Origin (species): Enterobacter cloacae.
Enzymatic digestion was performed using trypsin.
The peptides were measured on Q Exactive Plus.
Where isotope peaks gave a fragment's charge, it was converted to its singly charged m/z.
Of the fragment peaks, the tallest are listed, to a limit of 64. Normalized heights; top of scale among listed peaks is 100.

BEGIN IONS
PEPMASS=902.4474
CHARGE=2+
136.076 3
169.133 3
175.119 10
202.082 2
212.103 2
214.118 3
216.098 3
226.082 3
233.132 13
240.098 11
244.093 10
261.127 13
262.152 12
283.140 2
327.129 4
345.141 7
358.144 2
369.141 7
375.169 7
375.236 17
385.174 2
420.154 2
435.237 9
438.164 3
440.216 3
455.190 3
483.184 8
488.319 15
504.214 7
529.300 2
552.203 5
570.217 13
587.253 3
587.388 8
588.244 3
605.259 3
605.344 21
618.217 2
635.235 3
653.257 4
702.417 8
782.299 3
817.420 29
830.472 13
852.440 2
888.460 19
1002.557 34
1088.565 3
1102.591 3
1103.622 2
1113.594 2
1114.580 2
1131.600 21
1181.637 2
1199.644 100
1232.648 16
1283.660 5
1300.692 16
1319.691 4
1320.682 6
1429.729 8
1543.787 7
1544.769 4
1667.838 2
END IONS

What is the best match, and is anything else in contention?
- M(+15.99)LNETPTLAPDGLPYR (high, 99%)

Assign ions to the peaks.
136.076: Imm-Y; 175.119: y1; 216.098: internal NE-CO; 226.082: internal NE-H2O; 233.132: a2; 244.093: internal NE; 261.127: b2; 327.129: internal NET-H2O; 345.141: internal NET; 358.144: b3-NH3; 375.169: b3; 435.237: y3; 440.216: b4-CH4SO; 504.214: b4; 587.253: b5-H2O; 605.259: b5; 605.344: y5; 817.420: y7; 852.440: b8-CH4SO; 888.460: y8; 1102.591: y10; 1181.637: y11-H2O; 1199.644: y11; 1283.660: y12-NH3; 1300.692: y12; 1429.729: y13; 1543.787: y14; 1544.769: y14 iso1

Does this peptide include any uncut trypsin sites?
No site was missed.

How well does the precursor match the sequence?
Referenced to the computed m/z of 902.4509, the error is -3.9 ppm.

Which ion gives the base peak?
m/z 1199.644, ion y11, the last 11 residues (PTLAPDGLPYR), charge 1+.

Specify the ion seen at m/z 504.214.
The identity of the m/z 504.214 peak is b4: the first 4 residues (MLNE), charge 1+.